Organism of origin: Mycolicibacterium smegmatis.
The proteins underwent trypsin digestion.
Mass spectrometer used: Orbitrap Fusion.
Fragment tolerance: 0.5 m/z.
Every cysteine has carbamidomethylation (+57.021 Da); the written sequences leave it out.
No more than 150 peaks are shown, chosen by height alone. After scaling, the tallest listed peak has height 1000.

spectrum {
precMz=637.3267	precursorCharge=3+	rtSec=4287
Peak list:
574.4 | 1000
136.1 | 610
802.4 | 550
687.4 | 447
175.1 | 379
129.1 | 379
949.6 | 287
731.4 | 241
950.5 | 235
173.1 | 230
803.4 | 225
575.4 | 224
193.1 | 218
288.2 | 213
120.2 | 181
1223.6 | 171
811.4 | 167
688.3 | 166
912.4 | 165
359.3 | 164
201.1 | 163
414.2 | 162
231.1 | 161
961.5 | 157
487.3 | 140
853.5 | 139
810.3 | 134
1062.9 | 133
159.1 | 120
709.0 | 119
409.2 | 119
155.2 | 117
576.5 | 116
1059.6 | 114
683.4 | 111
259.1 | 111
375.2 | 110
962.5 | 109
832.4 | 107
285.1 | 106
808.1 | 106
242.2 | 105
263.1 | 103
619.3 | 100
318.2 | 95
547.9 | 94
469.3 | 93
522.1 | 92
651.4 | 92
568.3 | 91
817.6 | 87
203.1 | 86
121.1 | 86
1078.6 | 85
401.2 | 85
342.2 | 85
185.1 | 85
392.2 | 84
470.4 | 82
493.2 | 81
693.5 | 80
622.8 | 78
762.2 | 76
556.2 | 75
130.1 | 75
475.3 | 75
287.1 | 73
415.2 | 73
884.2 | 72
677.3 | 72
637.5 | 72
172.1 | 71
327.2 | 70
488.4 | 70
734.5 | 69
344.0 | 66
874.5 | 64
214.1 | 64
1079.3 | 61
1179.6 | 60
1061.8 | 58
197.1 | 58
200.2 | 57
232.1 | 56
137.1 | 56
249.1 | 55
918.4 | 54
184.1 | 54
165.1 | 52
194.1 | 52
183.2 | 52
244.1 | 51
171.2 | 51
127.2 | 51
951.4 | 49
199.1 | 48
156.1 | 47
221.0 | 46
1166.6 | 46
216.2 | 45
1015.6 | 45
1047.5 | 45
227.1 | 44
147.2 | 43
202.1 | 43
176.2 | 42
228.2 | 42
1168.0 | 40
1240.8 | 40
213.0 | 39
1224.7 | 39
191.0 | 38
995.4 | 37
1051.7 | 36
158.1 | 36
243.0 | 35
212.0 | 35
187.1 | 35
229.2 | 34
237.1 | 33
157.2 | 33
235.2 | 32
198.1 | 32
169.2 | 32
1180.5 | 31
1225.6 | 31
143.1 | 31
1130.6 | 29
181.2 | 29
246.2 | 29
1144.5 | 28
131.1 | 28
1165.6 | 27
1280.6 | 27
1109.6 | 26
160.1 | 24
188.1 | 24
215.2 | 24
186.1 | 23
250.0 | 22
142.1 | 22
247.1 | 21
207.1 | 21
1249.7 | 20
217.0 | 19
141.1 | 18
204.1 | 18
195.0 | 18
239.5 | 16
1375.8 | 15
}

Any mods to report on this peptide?
Nope.

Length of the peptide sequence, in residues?
Length: 17 residues.

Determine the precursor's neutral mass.
Applying (m/z − 1.00728) × 3 yields 1908.958 Da.

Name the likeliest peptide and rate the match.
LKGDPGYTEFDISQALR
Est. probability: 0.99

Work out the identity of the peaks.
Imm-F	120.2
Imm-Y	136.1
y1-NH3	158.1
y1	175.1
b2	242.2
b6²⁺	285.1
y2	288.2
y3-NH3	342.2
y3	359.3
b4	414.2
y4-H2O	469.3
y8²⁺	475.3
y4	487.3
b6	568.3
y5	574.4
y5 isotope	575.4
y6	687.4
y6 isotope	688.3
b7	731.4
y7	802.4
y7 isotope	803.4
b8	832.4
y8	949.6
b9	961.5
b9 isotope	962.5
y9	1078.6
y10	1179.6
y10 isotope	1180.5
b11	1223.6
b11 isotope	1224.7

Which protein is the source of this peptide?
Glutamate decarboxylase (gadB, I7G5Y1), residues 386 to 402 (shared; other genes: 1).

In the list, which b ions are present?
b2, b4, b6, b7, b8, b9 and b11.